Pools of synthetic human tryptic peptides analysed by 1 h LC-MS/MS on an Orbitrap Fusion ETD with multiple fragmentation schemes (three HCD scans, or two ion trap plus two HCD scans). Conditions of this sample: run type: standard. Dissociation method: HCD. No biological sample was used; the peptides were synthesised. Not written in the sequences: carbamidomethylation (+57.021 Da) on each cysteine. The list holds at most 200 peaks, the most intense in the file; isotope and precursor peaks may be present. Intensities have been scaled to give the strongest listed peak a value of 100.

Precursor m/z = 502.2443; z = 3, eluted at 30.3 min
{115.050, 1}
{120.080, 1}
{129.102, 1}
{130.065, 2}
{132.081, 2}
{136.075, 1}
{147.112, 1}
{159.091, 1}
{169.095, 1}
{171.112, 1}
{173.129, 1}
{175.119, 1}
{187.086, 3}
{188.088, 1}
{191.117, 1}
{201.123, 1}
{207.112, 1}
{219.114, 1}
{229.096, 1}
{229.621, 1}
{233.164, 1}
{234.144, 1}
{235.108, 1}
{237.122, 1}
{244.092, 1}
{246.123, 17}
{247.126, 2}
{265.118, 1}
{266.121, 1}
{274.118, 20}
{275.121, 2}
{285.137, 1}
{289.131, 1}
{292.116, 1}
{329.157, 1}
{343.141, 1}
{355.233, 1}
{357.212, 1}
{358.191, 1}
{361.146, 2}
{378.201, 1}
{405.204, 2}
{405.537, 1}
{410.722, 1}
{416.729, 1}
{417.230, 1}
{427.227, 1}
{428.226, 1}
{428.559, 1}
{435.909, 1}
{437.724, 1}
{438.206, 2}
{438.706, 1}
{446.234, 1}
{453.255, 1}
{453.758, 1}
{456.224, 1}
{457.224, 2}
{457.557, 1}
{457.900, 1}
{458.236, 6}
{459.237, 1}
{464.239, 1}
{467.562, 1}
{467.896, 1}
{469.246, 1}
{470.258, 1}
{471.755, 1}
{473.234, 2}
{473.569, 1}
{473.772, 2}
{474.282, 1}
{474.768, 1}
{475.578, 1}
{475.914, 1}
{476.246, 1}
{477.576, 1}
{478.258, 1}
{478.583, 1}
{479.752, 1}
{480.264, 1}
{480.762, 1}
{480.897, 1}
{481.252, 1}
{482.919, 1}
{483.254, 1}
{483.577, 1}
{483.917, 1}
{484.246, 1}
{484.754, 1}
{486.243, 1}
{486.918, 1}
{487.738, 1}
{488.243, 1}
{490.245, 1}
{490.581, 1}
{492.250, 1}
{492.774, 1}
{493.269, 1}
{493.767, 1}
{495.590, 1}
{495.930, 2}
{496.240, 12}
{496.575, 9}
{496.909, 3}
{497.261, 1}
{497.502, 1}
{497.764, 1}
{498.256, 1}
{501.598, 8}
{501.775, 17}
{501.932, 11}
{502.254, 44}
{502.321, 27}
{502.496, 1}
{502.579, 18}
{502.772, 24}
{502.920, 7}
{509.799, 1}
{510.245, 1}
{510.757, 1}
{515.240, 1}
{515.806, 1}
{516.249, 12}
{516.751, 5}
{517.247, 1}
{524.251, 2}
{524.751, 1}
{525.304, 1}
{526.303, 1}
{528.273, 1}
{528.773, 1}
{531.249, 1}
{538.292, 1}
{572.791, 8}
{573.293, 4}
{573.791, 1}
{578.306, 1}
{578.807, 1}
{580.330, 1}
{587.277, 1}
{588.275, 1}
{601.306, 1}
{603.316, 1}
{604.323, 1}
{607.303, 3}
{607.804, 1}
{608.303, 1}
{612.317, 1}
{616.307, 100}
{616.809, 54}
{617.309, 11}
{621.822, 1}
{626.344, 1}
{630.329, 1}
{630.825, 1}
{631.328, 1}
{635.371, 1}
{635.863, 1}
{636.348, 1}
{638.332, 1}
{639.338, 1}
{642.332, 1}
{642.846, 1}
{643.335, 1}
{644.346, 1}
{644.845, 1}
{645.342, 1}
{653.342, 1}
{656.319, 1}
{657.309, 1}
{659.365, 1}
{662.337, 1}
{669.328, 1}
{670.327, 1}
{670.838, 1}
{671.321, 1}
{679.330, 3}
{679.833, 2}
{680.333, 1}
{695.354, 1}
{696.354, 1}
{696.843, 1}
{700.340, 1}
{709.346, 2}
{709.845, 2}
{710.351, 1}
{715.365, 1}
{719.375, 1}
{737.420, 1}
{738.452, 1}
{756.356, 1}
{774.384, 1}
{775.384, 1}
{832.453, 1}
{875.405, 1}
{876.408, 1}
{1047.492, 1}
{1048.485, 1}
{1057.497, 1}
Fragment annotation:
616.307,y11++
616.809,y11++ iso1
274.118,b2
246.123,a2
496.240,p-H2O+++
516.249,y9++
617.309,y11++ iso2
496.575,p-H2O+++ iso1
572.791,y10++
458.236,y4
516.751,y9++ iso1
573.293,y10++ iso1
607.303,y11-H2O++
496.909,p-H2O+++ iso2
275.121,b2 iso1
438.206,y7++
524.251,b9++
709.346,y12++
473.234,y12+++
361.146,b3
709.845,y12++ iso1
247.126,a2 iso1
473.569,y12+++ iso1
175.119,y1
587.277,y5
607.804,y11-H2O++ iso1
487.738,y8++
229.621,y4++
456.224,b4-H2O
573.791,y10++ iso2
343.141,b3-H2O
459.237,y4 iso1
524.751,b9++ iso1
875.405,y7
488.243,y8++ iso1
608.303,y11-H2O++ iso2
715.365,y6
438.706,y7++ iso1
630.329,b6
201.123,int SL
171.112,int LG
289.131,int CK
1047.492,b9
710.351,y12++ iso2
358.191,y6++
588.275,y5 iso1
173.129,int SL-CO
159.091,Imm-W
357.212,int SLGV
631.328,b6 iso1
612.317,b6-H2O
169.095,int PA
700.340,y12-H2O++
876.408,y7 iso1
285.137,y5-H2O++
515.240,b9-H2O++
Top candidate: SWSLGVCKEPADR
ID confidence: very strong, 99%
Modified residues: only the fixed ones
Chemical formula: C64H101N19O21S
Mass error: -2.0 ppm
Bonds covered: 10 of 12
Measured neutral mass: 1503.711 Da
Order not fixed by the main ion series: P10-D12